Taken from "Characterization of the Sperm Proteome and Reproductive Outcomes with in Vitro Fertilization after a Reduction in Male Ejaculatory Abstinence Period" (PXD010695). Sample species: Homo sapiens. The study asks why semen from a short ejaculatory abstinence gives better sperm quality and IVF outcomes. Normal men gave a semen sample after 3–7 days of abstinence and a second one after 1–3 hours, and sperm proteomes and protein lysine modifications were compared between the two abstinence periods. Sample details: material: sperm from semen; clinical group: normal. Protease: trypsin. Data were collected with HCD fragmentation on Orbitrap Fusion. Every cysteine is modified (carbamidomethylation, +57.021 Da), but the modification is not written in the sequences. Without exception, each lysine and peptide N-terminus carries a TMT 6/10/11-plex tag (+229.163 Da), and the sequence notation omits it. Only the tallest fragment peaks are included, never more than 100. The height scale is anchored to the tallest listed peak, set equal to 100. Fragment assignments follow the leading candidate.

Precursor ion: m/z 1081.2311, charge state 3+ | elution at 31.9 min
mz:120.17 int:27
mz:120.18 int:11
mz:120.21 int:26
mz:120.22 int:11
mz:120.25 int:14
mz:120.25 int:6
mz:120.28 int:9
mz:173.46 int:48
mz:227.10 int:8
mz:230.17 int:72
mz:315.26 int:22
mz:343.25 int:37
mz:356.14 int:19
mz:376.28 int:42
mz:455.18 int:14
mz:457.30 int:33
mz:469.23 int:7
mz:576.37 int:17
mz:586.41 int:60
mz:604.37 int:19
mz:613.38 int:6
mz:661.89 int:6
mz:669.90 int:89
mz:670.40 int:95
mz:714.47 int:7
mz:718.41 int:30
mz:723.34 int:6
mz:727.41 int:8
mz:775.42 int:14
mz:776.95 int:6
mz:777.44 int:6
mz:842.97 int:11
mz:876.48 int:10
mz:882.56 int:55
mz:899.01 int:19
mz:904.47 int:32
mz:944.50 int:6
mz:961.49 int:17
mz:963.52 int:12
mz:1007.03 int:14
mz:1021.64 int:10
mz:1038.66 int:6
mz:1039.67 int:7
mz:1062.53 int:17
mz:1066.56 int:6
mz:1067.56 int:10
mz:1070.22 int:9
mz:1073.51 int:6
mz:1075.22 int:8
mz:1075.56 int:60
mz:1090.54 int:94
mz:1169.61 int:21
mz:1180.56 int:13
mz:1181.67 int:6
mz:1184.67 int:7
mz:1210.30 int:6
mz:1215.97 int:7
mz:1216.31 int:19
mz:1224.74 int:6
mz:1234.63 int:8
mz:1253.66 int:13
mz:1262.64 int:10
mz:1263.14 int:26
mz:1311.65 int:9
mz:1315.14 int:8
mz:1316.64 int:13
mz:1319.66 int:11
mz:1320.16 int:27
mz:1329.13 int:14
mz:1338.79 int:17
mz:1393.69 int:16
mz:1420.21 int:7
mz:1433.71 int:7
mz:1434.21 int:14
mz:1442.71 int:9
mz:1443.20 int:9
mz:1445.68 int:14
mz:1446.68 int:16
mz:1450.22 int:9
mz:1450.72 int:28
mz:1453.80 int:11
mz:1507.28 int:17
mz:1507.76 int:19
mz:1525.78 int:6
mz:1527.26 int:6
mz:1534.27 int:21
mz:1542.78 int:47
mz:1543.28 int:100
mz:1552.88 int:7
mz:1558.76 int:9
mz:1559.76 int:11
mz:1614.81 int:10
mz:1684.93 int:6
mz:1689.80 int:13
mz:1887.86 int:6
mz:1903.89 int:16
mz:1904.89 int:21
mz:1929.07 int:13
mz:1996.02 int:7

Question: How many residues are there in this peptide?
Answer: The peptide has 24 residues.

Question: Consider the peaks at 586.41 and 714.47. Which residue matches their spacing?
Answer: Gap: 128.06 | Match: glutamine (Q) | Residue mass: 128.06

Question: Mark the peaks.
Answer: y(1) = 376.28; y(3) = 586.41; y(4) = 714.47; y(6) = 882.56; y(7) = 1038.66; y(8) = 1224.74; y(9) = 1338.79; y(9)^2+ = 669.90; y(10) = 1453.80; y(10)^2+ = 727.41; y(11) = 1552.88; y(11)^2+ = 776.95; y(13)^2+ = 899.01; y(14)^2+ = 963.52; y(18)^2+ = 1169.61; y(20)^2+ = 1262.64; y(21)^2+ = 1319.66; y(23)^2+ = 1450.22; b(1) = 343.25; b(2) = 457.30; b(3) = 604.37; b(4) = 718.41; b(5) = 775.42; b(6) = 904.47; b(7) = 961.49; b(8) = 1090.54; b(10) = 1316.64; b(11) = 1445.68; b(12) = 1558.76; b(13) = 1689.80; b(15) = 1903.89; b(18)^2+ = 1180.56; b(23)^2+ = 1433.71; y(7)-17 = 1021.64; y(16)-18^2+ = 1067.56; b(8)-17 = 1073.51; a(1) = 315.26; a(3) = 576.37; a(6) = 876.48; precursor-18^3+ = 1075.22; precursor-17^3+ = 1075.56; EP internal = 227.10; EPE internal = 356.14; PEEL internal = 469.23; intact tag = 230.17; y(9)^2+ iso1 = 670.40; y(11)^2+ iso1 = 777.44; y(7) iso1 = 1039.67; y(20)^2+ iso1 = 1263.14; y(21)^2+ iso1 = 1320.16; b(23)^2+ iso1 = 1434.21; b(11) iso1 = 1446.68; y(23)^2+ iso1 = 1450.72; b(12) iso1 = 1559.76; b(15) iso1 = 1904.89

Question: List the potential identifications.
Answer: LNFNGEGEPEELMVDNWRPAQPLK
Posterior probability: 0.99
Next best: -

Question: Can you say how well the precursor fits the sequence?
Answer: Theoretical m/z 1081.2287; mass error +2.2 ppm.

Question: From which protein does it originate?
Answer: Carbonic anhydrase 2 (CA2, P00918), residues 228 to 251.

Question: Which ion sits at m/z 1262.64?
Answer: m/z 1262.64: y(20)^2+, the last 20 residues (GEGEPEELMVDNWRPAQPLK), charge 2+.

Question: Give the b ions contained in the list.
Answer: b1, b2, b3, b4, b5, b6, b7, b8, b10, b11, b12, b13, b15, b18 and b23.